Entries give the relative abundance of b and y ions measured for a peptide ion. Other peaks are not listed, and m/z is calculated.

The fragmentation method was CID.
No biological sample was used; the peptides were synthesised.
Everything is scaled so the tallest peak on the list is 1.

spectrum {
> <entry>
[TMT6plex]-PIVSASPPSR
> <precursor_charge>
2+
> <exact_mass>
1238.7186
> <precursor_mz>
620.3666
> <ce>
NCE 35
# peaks
359.204 (0.05) "y3"
440.307 (0.54) "b2"
456.257 (0.41) "y4"
457.259 (0.08) "y9 2+"
539.375 (0.57) "b3"
543.289 (0.19) "y5"
614.326 (0.14) "y6"
626.407 (0.14) "b4"
697.445 (0.32) "b5"
701.358 (0.65) "y7"
784.477 (1.00) "b6"
800.426 (0.57) "y8"
881.529 (0.05) "b7"
913.510 (0.19) "y9"
1065.614 (0.16) "b9"
}

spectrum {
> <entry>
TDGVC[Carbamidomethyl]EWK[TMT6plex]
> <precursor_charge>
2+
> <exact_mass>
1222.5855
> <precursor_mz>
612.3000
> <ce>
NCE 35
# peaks
217.082 (0.04) "b2"
274.103 (0.15) "b3"
373.172 (0.18) "b4"
376.276 (0.80) "y1"
426.218 (0.26) "y4 2+"
475.752 (0.11) "y5 2+"
504.263 (0.21) "y6 2+"
533.202 (0.15) "b5"
561.776 (0.21) "y7 2+"
562.355 (1.00) "y2"
662.245 (0.16) "b6"
691.398 (0.46) "y3"
848.324 (0.23) "b7"
851.428 (0.99) "y4"
950.497 (0.03) "y5"
1007.518 (0.06) "y6"
}

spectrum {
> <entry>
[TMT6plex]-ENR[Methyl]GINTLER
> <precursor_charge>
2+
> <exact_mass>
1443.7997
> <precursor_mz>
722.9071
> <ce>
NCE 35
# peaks
304.162 (0.01) "y2"
359.213 (0.08) "b1"
417.246 (0.03) "y3"
464.264 (0.03) "b6 2+"
473.256 (0.05) "b2"
486.783 (0.02) "y8 2+"
514.788 (0.05) "b7 2+"
518.293 (0.04) "y4"
543.804 (1.00) "y9 2+"
571.330 (0.09) "b8 2+"
632.336 (0.02) "y5"
635.851 (0.32) "b9 2+"
643.372 (0.09) "b3"
700.394 (0.12) "b4"
745.420 (0.03) "y6"
802.442 (0.16) "y7"
813.478 (0.02) "b5"
927.521 (0.04) "b6"
972.559 (0.02) "y8"
1028.569 (0.02) "b7"
1086.601 (0.04) "y9"
1141.653 (0.04) "b8"
1270.695 (0.29) "b9"
}